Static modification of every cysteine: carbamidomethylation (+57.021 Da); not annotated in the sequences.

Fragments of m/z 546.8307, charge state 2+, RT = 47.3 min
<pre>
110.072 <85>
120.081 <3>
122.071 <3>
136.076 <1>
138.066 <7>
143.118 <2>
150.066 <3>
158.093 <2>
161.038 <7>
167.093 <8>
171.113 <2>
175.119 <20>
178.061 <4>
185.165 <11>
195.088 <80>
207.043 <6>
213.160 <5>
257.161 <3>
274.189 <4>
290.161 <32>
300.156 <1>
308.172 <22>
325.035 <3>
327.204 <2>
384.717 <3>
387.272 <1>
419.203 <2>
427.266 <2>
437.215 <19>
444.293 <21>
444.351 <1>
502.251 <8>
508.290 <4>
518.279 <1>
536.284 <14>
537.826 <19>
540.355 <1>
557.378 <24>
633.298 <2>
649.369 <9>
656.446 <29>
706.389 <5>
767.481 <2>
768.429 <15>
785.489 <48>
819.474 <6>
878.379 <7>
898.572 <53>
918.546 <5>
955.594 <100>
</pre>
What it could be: {"HGLEVLGLVR": "99%"}
Modifications: none
Chemical formula: C49H85N15O13
Monoisotopic mass: 1091.6451 Da
Cleavages seen: 9 of 9
Assigned peaks: 955.594 y9 | 110.072 imm H | 195.088 b2 | 898.572 y8 | 785.489 y7 | 290.161 b3-H2O | 656.446 y6 | 557.378 y5 | 308.172 b3 | 444.293 y4 | 175.119 y1 | 537.826 precursor-H2O 2+ | 437.215 b4 | 536.284 b5 | 185.165 int VL-CO | 649.369 b6 | 167.093 a2 | 819.474 b8 | 213.160 int VL | 706.389 b7 | 918.546 b9 | 274.189 y2 | 508.290 a5 | 257.161 y2-NH3 | 171.113 int GL | 767.481 y7-H2O | 143.118 int GL-CO | 419.203 b4-H2O | 158.093 y1-NH3 | 427.266 y4-NH3 | 300.156 int GLE | 387.272 y3 | 540.355 y5-NH3

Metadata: Sample source (organism): Homo sapiens. Fragmentation was carried out by HCD.